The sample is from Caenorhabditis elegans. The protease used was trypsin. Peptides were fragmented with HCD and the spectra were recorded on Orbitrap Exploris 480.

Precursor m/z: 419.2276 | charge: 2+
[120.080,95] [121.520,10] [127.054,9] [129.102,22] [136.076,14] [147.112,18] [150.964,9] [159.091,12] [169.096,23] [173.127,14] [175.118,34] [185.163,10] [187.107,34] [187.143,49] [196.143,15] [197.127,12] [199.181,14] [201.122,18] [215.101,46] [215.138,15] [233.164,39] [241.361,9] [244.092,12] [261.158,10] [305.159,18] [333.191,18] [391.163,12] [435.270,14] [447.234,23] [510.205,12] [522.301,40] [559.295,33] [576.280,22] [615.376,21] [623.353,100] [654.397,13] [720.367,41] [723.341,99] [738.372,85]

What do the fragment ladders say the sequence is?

In neutral form, the 2+ precursor at m/z 419.2276 has a mass of 836.441 Da.

For the y series, read from the C-terminus and start from water plus a proton (19.018):
y1 175.118: +156.100 = R
y3 435.270: +260.152 = maybe F + L/I; order not shown
y4 522.301: +87.031 = S
y5 623.353: +101.052 = T
y6 738.372: +115.019 = D
Beyond the last y ion, up to the whole peptide (MH+): 99.08 = V

Reading, N- to C-terminus: VDTS(260.152 Da)R (unresolved stretches are given as masses).

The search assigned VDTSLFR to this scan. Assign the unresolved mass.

LF weighs 260.152, for the gap of 260.152.
The whole peptide comes to 836.439 Da, against 836.441 measured.

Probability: 99%
Peak annotations: 175.118 (y1) | 435.270 (y3) | 522.301 (y4) | 623.353 (y5) | 738.372 (y6) | 215.101 (b2) | 305.159 (y2-NH3) | 720.367 (y6-H2O) | 187.107 (a2) | 173.127 (internal SL-CO) | 201.122 (internal SL) | 233.164 (internal LF-CO) | 261.158 (internal LF) | 120.080 (imm F)